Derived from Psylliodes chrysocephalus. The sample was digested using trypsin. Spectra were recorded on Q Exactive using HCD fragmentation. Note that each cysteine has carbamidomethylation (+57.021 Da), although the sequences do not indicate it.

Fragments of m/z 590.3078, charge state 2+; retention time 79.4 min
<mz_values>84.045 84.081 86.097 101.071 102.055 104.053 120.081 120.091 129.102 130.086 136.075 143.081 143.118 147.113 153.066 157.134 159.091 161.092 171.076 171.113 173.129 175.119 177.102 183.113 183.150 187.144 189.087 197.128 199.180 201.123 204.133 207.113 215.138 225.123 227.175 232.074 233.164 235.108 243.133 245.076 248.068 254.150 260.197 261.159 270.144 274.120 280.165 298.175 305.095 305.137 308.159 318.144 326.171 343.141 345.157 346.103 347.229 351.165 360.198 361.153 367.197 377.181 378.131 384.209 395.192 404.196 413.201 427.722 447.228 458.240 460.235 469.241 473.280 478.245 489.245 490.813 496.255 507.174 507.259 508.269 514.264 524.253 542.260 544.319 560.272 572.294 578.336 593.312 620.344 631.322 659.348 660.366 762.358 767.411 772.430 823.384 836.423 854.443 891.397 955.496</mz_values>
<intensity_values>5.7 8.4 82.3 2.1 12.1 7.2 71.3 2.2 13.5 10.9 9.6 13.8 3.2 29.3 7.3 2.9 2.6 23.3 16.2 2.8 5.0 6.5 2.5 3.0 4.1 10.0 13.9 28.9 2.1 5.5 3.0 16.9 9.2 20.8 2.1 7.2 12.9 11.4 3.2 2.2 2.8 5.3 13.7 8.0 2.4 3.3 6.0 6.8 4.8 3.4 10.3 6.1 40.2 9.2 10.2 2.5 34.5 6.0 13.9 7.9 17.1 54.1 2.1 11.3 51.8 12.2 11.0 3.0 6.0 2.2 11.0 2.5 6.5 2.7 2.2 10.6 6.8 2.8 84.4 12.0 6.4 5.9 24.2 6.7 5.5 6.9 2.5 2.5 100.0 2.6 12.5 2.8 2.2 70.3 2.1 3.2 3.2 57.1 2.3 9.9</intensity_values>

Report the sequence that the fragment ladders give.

Precursor: m/z 590.3078; charge: 2+; neutral mass: 1178.601 Da.

y series read C-terminus first; origin at water plus a proton (19.018):
y1 147.113: +128.095 = K
y2 260.197: +113.084 = L/I
y3 347.229: +87.032 = S
y4 507.259: +160.030 = C(+57.02)
y5 620.344: +113.085 = L/I
y6 767.411: +147.067 = F
y7 854.443: +87.032 = S
y8 955.496: +101.053 = T
Last y -> MH+ (whole peptide): 224.11 = an open gap

Reading the b ions from the N-terminus, with a proton (1.007) as the start:
b(n) 225.123: +224.116 = an open gap
b(n) 326.171: +101.048 = T
b(n) 413.201: +87.030 = S
b(n) 560.272: +147.071 = F

Combined: <gap 224.116>TSFLCSLK. These steps give only the mass of each gap. Leu and Ile weigh the same, so both are written L.

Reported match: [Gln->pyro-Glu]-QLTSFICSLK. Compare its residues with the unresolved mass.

Gap 224.116 -> [Gln->pyro-Glu]-QL (224.116)
Total: 1178.601 Da calculated, 1178.601 Da from the precursor.

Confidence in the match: 0.99
Fragment annotation: {"84.045": "a1", "84.081": "imm. K-NH3", "86.097": "imm. L/I", "101.071": "imm. Q", "120.081": "imm. F", "129.102": "y1-H2O", "130.086": "y1-NH3", "147.113": "y1", "161.092": "internal TS-CO", "171.076": "internal TS-H2O", "173.129": "internal SL-CO", "183.113": "internal SL-H2O", "187.144": "internal LT-CO", "189.087": "internal TS", "197.128": "a2", "201.123": "internal SL", "207.113": "b2-H2O", "215.138": "internal LT", "225.123": "b2", "233.164": "internal FI-CO", "235.108": "internal SF", "248.068": "internal CS", "260.197": "y2", "261.159": "internal FI", "274.120": "internal IC", "298.175": "a3", "308.159": "b3-H2O", "326.171": "b3", "343.141": "internal ICS-H2O", "347.229": "y3", "361.153": "internal ICS", "384.209": "y6++", "395.192": "b4-H2O", "413.201": "b4", "427.722": "y7++", "469.241": "y8-H2O++", "478.245": "y8++", "489.245": "y4-H2O", "507.259": "y4", "542.260": "b5-H2O", "560.272": "b5", "620.344": "y5", "767.411": "y6", "854.443": "y7", "955.496": "y8"}